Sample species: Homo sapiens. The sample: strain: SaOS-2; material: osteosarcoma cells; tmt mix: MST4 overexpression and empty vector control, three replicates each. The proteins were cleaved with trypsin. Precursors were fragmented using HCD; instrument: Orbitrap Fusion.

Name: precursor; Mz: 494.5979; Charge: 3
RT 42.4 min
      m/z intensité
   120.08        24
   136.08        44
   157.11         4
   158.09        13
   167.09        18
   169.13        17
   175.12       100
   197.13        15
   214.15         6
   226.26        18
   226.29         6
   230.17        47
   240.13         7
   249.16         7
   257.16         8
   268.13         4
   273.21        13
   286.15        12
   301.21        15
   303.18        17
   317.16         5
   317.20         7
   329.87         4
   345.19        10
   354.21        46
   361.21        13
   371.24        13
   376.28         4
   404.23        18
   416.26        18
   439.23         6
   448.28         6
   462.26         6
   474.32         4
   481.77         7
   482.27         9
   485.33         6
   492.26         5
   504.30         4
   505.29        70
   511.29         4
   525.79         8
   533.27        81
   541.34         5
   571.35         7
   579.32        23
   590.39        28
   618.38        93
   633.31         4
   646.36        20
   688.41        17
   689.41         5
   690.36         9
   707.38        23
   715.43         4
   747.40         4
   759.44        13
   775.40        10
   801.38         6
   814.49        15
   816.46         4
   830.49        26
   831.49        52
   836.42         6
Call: [TMT6plex]-SSELEQYLQR
Chance of being right: 99%
Chemical formula: C61[13C]4H105N16[15N]O22
Explained intensity: 41%
Backbone bonds with an ion: 9 of 9
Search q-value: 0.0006
Species: Homo sapiens
Precursor neutral mass: 1480.772 Da
Assigned peaks: imm(Y) (136.08), y_1-H2O (157.11), y_1-NH3 (158.09), y_1 (175.12), whole tag (230.17), y_2-NH3 (286.15), y_2 (303.18), b_1 (317.20), b_2 (404.23), y_3 (416.26), b_3 (533.27), y_4 (579.32), b_4 (646.36), y_5-NH3 (690.36), y_5 (707.38), a_5 (747.40), b_5 (775.40), y_6 (836.42)